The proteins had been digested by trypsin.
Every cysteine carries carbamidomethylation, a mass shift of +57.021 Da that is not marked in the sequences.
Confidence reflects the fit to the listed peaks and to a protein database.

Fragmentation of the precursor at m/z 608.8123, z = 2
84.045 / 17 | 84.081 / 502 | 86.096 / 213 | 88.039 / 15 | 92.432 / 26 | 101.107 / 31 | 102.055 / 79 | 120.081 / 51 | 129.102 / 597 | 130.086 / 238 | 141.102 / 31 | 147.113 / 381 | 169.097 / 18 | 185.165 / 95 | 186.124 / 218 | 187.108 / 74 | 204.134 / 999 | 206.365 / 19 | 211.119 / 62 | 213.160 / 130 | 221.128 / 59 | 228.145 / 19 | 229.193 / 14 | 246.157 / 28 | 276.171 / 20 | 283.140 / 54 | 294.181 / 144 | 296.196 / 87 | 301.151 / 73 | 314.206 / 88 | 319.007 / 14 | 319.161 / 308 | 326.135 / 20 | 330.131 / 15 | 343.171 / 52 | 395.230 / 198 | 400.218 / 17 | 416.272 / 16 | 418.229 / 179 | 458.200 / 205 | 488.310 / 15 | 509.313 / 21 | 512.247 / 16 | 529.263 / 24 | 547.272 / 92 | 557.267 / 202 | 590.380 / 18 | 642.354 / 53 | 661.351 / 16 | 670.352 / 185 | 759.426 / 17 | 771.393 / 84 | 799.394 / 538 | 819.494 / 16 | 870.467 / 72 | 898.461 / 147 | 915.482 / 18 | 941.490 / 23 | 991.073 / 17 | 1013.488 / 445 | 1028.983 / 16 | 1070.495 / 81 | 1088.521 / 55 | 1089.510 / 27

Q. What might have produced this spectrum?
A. ARDDVIEVDGK (0.99)

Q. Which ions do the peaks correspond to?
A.
imm E-H2O: 84.045
imm K-NH3: 84.081
imm L/I: 86.096
imm D: 88.039
imm K: 101.107
imm E: 102.055
y1-H2O: 129.102
y1-NH3: 130.086
y1: 147.113
int(VI-CO): 185.165
y2-H2O: 186.124
y2-NH3: 187.108
y2: 204.134
b2-NH3: 211.119
int(VI): 213.160
b2: 228.145
y3-H2O: 301.151
y3: 319.161
int(DDV): 330.131
b3: 343.171
y4-H2O: 400.218
y4: 418.229
b4: 458.200
y5-H2O: 529.263
y5: 547.272
b5: 557.267
a6: 642.354
b6: 670.352
y7: 759.426
b7: 799.394
a8: 870.467
b8: 898.461
b9: 1013.488

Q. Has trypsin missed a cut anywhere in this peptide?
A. Yes; the enzyme missed 1, after R2.

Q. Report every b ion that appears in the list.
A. b2, b3, b4, b5, b6, b7, b8 and b9.

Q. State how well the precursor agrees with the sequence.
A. The m/z should be 608.8120 in theory, so the error is +0.4 ppm.